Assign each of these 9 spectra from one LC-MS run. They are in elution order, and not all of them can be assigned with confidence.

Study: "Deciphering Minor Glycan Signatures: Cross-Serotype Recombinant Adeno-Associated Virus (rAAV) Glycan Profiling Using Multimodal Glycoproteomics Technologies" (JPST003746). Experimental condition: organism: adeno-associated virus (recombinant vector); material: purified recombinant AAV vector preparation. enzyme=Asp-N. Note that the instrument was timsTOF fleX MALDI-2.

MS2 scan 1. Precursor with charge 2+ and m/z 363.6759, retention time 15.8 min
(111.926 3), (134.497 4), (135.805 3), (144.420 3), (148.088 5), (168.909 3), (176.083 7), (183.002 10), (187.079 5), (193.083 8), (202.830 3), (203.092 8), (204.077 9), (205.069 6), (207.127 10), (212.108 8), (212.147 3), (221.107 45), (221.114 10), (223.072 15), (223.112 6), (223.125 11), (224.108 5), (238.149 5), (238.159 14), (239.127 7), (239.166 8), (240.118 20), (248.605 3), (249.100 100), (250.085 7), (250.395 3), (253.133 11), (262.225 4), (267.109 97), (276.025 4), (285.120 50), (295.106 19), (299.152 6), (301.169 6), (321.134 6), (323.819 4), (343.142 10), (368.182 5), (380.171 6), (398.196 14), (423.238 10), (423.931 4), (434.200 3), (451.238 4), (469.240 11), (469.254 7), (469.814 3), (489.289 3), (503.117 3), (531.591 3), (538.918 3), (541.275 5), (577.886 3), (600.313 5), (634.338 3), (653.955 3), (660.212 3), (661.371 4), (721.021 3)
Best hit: unknown

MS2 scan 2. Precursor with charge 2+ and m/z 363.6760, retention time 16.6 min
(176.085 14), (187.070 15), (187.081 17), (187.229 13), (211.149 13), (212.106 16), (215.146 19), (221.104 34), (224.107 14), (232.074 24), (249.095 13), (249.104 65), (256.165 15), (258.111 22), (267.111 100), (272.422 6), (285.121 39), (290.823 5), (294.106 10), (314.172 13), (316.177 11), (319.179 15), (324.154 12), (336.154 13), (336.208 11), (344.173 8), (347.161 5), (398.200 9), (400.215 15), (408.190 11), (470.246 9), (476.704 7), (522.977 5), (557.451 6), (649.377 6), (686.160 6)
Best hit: DAAALEH
ID confidence: 0.25
Alternatives: other, 0.75
Peak identities:
285.121	y2
398.200	y3
187.070	b2
258.111	b3
267.111	y2-H2O
256.165	AAL internal
314.172	ALE internal

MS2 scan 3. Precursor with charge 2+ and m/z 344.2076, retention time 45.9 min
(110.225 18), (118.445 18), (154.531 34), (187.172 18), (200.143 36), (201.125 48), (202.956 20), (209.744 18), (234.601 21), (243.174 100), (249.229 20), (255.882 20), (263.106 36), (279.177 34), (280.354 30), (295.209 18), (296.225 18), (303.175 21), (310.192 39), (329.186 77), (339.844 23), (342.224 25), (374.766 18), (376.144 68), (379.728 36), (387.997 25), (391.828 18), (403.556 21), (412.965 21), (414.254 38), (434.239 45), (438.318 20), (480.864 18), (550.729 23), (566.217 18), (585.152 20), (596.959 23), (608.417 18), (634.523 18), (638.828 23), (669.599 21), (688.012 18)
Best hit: unassigned

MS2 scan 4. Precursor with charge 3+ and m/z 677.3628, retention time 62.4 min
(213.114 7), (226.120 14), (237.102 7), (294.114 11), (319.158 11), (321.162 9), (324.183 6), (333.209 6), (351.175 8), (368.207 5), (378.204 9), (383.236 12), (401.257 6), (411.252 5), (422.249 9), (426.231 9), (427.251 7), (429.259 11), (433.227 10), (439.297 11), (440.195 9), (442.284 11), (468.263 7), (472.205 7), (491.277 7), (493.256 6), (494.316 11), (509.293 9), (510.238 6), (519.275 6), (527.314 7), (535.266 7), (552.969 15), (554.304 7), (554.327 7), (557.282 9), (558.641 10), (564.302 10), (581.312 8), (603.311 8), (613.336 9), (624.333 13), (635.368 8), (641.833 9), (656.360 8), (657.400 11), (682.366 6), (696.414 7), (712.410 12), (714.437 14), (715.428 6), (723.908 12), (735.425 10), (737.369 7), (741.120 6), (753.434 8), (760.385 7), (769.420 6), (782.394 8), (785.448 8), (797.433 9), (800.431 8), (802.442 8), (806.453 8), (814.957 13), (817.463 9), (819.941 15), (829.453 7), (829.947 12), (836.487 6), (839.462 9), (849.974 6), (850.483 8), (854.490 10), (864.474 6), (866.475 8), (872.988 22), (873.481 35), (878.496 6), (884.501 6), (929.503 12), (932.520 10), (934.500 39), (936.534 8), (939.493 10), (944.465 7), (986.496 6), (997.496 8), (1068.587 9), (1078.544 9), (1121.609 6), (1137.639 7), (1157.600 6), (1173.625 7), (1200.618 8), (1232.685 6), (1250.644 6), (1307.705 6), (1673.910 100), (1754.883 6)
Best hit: not identified

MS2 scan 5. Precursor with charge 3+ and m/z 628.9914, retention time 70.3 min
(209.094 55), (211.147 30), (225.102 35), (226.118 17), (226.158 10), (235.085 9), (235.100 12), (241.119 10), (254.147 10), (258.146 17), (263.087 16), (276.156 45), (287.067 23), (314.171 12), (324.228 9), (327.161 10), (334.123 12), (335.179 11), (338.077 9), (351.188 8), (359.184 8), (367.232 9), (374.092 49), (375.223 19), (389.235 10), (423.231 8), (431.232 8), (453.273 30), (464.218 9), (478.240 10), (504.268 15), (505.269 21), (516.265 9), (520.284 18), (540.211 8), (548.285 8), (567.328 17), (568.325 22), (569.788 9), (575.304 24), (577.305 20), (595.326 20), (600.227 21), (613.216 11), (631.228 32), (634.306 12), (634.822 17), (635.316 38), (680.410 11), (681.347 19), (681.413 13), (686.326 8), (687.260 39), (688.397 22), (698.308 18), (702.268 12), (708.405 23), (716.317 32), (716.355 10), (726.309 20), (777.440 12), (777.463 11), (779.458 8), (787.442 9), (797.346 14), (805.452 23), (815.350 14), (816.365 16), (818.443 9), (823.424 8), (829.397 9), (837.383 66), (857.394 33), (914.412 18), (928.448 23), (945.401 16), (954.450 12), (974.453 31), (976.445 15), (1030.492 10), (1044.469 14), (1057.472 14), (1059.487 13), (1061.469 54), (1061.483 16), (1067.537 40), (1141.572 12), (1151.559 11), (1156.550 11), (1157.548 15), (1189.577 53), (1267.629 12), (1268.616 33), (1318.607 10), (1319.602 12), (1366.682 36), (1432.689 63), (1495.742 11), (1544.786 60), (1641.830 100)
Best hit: DKPLLEKSHC[+45.9877]IAEVEK
ID confidence: 0.90
Peak identities:
276.156	y2
375.223	y3
504.268	y4
575.304	y5
688.397	y6
837.383	y7
974.453	y8
1061.469	y9
1189.577	y10
1318.607	y11
716.355	y12^2
1544.786	y13
1641.830	y14
258.146	y2-H2O
1044.469	y9-NH3
226.118	b2-H2O
314.171	IAE internal
324.228	PLL internal
453.273	PLLE internal
1319.602	y11+i

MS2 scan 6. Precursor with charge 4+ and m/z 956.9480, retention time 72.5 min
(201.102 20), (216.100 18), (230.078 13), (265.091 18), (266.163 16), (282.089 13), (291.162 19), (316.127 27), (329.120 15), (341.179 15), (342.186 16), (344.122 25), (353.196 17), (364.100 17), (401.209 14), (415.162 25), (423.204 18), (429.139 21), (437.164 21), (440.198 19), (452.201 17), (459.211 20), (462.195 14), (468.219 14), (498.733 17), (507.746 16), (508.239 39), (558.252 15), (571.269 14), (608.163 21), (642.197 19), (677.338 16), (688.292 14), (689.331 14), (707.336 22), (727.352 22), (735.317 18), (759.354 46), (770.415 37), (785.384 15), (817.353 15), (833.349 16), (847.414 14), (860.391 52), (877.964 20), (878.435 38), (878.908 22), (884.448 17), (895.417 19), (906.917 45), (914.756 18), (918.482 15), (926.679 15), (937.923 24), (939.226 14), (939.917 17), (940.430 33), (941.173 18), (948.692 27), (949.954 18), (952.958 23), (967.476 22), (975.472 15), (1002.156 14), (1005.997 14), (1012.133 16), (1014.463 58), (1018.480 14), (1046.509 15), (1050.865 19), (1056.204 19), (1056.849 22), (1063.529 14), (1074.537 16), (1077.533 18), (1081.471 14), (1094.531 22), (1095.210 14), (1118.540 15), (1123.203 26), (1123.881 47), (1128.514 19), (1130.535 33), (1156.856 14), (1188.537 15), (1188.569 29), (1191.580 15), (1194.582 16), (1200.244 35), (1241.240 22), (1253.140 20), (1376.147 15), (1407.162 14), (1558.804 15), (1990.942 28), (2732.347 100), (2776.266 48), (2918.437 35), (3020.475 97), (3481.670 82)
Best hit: DNNNSNFTWTGASKYNLNGRESIINPGTAMASHKD
ID confidence: 0.90
Modified residues: none
Formula: C161H246N50O57S
Explained intensity: 28%
Peak identities:
759.354	y7
860.391	y8
459.211	y9^2
1014.463	y10
507.746	y10^2
1128.514	y11
1005.997	y19^2
2732.347	y26
2918.437	y27
1056.204	y29^3
1123.203	y31^3
3481.670	y32
230.078	b2
344.122	b3
1046.509	b29^3
1188.537	b33^3
468.219	y4-H2O
498.733	y10-H2O^2
316.127	a3
216.100	GAS internal
353.196	SHK internal

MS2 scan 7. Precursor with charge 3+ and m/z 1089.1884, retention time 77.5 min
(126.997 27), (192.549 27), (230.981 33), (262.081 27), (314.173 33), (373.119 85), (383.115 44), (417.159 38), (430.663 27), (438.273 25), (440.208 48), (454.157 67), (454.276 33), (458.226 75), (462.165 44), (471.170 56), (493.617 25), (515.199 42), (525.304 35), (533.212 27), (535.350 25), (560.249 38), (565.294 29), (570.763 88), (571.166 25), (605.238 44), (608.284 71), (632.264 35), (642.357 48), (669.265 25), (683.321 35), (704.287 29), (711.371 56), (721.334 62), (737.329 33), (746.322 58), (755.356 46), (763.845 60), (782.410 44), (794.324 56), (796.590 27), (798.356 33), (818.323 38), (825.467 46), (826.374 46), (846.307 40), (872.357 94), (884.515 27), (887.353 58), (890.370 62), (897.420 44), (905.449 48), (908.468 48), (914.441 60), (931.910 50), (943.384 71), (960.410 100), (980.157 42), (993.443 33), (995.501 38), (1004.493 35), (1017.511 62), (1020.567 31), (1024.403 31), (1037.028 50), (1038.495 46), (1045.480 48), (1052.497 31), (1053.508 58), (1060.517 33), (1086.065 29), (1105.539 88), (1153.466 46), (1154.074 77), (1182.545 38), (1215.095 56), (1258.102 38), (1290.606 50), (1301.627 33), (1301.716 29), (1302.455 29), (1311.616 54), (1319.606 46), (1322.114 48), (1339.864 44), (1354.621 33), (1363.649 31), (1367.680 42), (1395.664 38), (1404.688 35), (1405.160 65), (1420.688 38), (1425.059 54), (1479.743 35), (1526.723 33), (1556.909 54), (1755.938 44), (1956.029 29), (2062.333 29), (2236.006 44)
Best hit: no confident match

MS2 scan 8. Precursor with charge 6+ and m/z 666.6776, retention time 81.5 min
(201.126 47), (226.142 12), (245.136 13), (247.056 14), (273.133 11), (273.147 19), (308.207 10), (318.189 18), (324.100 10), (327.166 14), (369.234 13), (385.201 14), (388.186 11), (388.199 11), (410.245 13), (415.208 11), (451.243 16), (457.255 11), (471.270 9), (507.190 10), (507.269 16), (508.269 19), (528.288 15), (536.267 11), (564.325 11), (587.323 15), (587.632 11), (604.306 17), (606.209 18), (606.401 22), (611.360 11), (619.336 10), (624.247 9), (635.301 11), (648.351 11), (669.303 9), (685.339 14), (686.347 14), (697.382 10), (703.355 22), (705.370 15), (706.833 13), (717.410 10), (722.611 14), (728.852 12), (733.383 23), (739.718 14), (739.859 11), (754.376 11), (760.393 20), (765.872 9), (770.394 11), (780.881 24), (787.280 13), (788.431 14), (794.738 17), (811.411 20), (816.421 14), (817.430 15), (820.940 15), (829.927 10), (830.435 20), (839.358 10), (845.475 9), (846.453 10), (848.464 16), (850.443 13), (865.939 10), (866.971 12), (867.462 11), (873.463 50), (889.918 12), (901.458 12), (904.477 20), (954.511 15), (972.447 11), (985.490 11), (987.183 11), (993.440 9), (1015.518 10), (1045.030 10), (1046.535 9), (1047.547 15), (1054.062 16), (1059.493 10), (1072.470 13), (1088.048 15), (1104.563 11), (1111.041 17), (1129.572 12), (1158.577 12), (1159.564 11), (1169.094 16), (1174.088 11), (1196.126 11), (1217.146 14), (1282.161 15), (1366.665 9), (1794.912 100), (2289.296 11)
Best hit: DLLFSRGSPAGM[+15.9949]SVQPKNWLPGPC[+45.9877]YRQQRVSKTKT
ID confidence: 0.60
Alternatives: other, 0.40
Peak identities:
564.325	y5
1794.912	y15
954.511	y16^2
1047.547	y17^2
1104.563	y18^2
1217.146	y20^2
1059.493	b28^3
1169.094	b22-H2O^2
201.126	a2

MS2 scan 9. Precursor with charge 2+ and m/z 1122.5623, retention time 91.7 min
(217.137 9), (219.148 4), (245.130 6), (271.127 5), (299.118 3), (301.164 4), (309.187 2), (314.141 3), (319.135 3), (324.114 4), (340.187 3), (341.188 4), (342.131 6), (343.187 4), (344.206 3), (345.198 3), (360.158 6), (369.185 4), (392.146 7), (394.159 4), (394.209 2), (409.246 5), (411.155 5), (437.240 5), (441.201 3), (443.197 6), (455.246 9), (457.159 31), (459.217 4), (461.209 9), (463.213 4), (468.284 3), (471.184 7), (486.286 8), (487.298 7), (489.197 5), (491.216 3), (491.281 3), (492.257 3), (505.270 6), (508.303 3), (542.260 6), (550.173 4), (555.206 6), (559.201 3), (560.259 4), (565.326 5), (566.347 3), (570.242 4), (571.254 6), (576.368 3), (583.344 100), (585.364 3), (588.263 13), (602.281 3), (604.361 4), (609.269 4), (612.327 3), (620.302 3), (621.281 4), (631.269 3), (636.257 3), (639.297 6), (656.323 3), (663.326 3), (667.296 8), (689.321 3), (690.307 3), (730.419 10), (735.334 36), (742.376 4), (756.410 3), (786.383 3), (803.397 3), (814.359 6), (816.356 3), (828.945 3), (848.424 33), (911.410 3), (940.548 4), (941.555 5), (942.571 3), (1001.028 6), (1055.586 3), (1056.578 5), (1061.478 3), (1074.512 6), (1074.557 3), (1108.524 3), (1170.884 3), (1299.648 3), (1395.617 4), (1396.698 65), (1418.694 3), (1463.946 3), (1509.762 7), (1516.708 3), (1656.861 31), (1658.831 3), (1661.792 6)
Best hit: EDPFVFIPEDDPLFPPIEK
ID confidence: 0.90
Modified residues: none
Formula: C108H154N20O32
Explained intensity: 59%
Peak identities:
486.286	y4
583.344	y5
730.419	y6
940.548	y8
1055.586	y9
1299.648	y11
1396.698	y12
1509.762	y13
1656.861	y14
828.945	y14^2
342.131	b3
489.197	b4
588.263	b5
735.334	b6
848.424	b7
1074.512	b9
1661.792	b14
468.284	y4-H2O
565.326	y5-H2O
324.114	b3-H2O
471.184	b4-H2O
245.130	PF internal
340.187	IPE internal
394.209	FVF internal
437.240	PPIE internal
441.201	DDPL internal
457.159	PEDD internal
667.296	PEDDPL internal